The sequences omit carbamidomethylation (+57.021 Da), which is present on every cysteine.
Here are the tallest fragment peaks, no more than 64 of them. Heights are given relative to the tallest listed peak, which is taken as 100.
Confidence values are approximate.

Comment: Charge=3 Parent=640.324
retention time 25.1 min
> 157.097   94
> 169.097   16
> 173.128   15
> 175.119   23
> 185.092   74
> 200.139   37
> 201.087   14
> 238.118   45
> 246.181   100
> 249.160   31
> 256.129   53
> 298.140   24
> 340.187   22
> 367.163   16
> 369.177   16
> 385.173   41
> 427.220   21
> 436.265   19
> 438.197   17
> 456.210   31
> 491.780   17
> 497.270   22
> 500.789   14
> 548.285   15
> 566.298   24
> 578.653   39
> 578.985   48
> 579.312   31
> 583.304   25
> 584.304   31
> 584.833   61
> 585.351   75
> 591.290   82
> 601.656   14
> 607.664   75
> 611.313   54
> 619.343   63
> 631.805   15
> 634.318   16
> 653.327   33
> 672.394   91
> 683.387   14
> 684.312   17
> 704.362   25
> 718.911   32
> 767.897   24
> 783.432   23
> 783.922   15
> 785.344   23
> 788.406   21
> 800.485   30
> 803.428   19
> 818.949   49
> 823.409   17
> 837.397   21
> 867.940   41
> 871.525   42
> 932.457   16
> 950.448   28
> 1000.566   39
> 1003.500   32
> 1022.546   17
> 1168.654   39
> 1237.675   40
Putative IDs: {"SPAEAKS[Phospho]PAEAKSPIEVK": "99%"}
Modifications: phosphorylation on S7
Chemical formula: C80H136N21O31P
Intensity explained: 73%
Bonds covered: 12 of 17
Protein: Neurofilament heavy polypeptide (Nefh, P19246)
Annotated peaks:
y2: 246.181
a2: 157.097
y6: 672.394
precursor-98(3+): 607.664
b2: 185.092
y12-98(2+): 619.343
y11(2+): 584.833
y17(3+): 611.313
b3: 256.129
y16-98(2+): 818.949
b3-18: 238.118
y8: 871.525
y16(2+): 867.940
b4: 385.173
y12-98: 1237.675
y9: 1000.566
y11: 1168.654
AK internal: 200.139
b7-98: 653.327
y14-98(2+): 718.911
b5: 456.210
b6: 584.304
y7: 800.485
b10-98: 950.448
y14(2+): 767.897
b6-18: 566.298
PAE internal: 298.140
y15-98(2+): 783.432
PAEAK internal: 497.270
PIE internal: 340.187
SPIE internal: 427.220
b16(2+): 837.397
b16-98(2+): 788.406
y8(2+): 436.265
y15-18(2+): 823.409
y9-18(2+): 491.780
b5-18: 438.197
precursor-18(3+): 634.318
b4-18: 367.163
PA internal: 169.097
PAEA internal: 369.177
y9(2+): 500.789
AE internal: 201.087
y13-98(2+): 683.387

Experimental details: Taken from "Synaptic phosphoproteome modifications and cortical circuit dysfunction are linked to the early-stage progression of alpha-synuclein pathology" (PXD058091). organism=Mus musculus. Sample details: strain: C57; material: sensorimotor cortex homogenate; treatment: monomeric alpha-synuclein (control); time: 3 months post-injection; extract: phosphopeptide enrichment (PolyMAC). The peptides come from proteins digested with trypsin. Run on Orbitrap Fusion Lumos, fragmented with HCD.